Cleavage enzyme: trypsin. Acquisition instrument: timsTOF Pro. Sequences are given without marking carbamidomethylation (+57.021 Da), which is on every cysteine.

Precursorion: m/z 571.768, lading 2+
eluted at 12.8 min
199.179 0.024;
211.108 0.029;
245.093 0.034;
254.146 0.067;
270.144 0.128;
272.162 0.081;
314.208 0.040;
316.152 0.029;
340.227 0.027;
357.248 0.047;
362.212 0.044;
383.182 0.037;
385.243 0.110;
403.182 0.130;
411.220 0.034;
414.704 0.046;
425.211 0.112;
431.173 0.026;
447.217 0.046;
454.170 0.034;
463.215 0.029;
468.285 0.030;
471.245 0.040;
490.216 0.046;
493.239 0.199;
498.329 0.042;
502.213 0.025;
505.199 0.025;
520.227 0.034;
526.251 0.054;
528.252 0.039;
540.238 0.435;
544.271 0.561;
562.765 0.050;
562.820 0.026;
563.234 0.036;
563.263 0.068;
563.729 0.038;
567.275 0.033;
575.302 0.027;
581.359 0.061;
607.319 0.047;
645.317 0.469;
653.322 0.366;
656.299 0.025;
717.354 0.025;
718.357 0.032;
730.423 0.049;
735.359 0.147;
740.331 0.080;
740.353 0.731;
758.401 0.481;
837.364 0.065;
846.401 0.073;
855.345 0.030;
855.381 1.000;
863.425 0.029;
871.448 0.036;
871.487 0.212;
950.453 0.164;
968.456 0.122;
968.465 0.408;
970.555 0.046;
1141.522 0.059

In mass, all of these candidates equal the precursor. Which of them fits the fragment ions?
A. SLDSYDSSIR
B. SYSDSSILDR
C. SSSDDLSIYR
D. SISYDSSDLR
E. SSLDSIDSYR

Candidate E. Matched fragment ions of the b and y series: 5 for A, 1 for B, 2 for C, 3 for D and 9 for E.

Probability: 99%
Fragment assignments: b3-H2O at 270.144, b4 at 403.182, y3 at 425.211, internal DSID at 431.173, b5 at 490.216, y9^2 at 528.252, y4 at 540.238, precursor-H2O^2 at 562.765, precursor-H2O^2 iso1 at 563.263, y5 at 653.322, y6 at 740.353, y7-H2O at 837.364, y7 at 855.381, y8-H2O at 950.453, y8 at 968.465
Further peaks fit a co-eluting peptide: ATVILTPGENK [z=2] - b3 at 272.162, b4 at 385.243, y4 at 447.217, b5 at 498.329, y5 at 544.271, y6 at 645.317, y7 at 758.401, y8 at 871.487, y9 at 970.555